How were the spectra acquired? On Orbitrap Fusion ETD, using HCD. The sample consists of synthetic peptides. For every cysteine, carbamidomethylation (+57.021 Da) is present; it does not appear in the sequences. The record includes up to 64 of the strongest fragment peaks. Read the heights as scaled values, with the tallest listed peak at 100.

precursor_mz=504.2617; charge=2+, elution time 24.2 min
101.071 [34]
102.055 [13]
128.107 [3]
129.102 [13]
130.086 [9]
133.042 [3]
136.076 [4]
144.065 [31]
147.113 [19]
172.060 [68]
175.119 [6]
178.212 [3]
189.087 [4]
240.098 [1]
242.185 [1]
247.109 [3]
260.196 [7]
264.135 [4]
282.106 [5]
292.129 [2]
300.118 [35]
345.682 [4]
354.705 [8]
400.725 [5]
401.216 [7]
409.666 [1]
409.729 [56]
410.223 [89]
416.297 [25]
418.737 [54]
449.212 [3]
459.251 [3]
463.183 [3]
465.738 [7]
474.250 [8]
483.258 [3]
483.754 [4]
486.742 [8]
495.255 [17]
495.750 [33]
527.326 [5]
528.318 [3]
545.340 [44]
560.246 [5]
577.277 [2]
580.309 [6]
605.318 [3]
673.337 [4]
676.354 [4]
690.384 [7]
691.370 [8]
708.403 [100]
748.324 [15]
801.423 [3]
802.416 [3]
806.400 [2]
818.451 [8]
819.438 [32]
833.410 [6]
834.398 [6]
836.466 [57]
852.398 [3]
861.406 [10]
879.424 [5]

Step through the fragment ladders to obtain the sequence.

In neutral form, the 2+ precursor at m/z 504.2617 has a mass of 1006.509 Da.

y ions, from the C-terminus, starting at water plus a proton (19.018):
y1 147.113: +128.095 = K
y2 260.196: +113.083 = L/I
y3 416.297: +156.101 = R
y4 545.340: +129.043 = E
y5 708.403: +163.063 = Y
y6 836.466: +128.063 = Q
Final y -> MH+: 171.05 = a gap consistent with G + N

For the b series, read from the N-terminus and start from a proton (1.007):
b? 172.060: +171.053 = a gap consistent with G + N
b? 300.118: +128.058 = Q
b? 463.183: +163.065 = Y
b? 748.324: +285.141 = a gap consistent with E + R, or V + W
b? 861.406: +113.082 = L/I
The last b ion falls 128.10 short of MH+ minus water, which corresponds to K

Result: (171.053 Da)QYERLK, incomplete where a mass is shown. Mass does not tell L from I, so L stands for either.

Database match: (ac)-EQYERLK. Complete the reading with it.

(ac)-E weighs 171.053, for the gap of 171.053.
The peptide's calculated mass is 1006.508 Da.

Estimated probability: 90%
Assignments: 101.071: immonium Q, 102.055: immonium E, 129.102: y1-H2O, 130.086: y1-NH3, 136.076: immonium Y, 144.065: a1, 147.113: y1, 172.060: b1, 242.185: y2-H2O, 260.196: y2, 264.135: int QY-CO, 282.106: b2-H2O, 292.129: int QY, 300.118: b2, 354.705: y5^2+, 409.729: y6-H2O^2+, 410.223: y6-NH3^2+, 416.297: y3, 418.737: y6^2+, 449.212: int YER, 463.183: b3, 495.255: parent-H2O^2+, 495.750: parent-NH3^2+, 527.326: y4-H2O, 528.318: y4-NH3, 545.340: y4, 691.370: y5-NH3, 708.403: y5, 748.324: b5, 818.451: y6-H2O, 819.438: y6-NH3, 833.410: a6, 836.466: y6, 861.406: b6